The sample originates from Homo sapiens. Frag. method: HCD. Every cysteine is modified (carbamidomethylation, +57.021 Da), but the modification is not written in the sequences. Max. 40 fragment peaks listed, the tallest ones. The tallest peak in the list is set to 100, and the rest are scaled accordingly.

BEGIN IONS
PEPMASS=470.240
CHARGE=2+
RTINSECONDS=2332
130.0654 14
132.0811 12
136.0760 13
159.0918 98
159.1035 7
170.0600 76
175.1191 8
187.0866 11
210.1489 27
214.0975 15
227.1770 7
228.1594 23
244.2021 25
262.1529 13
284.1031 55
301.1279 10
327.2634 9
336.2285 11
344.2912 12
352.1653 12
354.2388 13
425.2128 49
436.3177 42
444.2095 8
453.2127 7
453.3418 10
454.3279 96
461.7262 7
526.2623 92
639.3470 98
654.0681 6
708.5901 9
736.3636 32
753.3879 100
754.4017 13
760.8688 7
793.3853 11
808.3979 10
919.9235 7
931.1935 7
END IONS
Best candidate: WNLTYSR
How sure: firm
Modifications: none | Elemental formula: C43H62N12O12 | Monoisotopic mass: 938.4610 Da | Explained intensity: 53% | Source protein: START domain-containing protein 10 (STARD10, Q9Y365) | Location: 43-49 | Taxon: Homo sapiens
What each peak is:
- 175.1191: y1 +R
- 262.1529: y2 +S
- 425.2128: y3 +Y
- 526.2623: y4 +T
- 639.3470: y5 +L
- 753.3879: y6 +N
- 301.1279: b2 +WN
- 736.3636: y6-NH3
- 284.1031: b2-NH3
- 461.7262: parent-NH3++
- 136.0760: imm. Y
- 159.0918: imm. W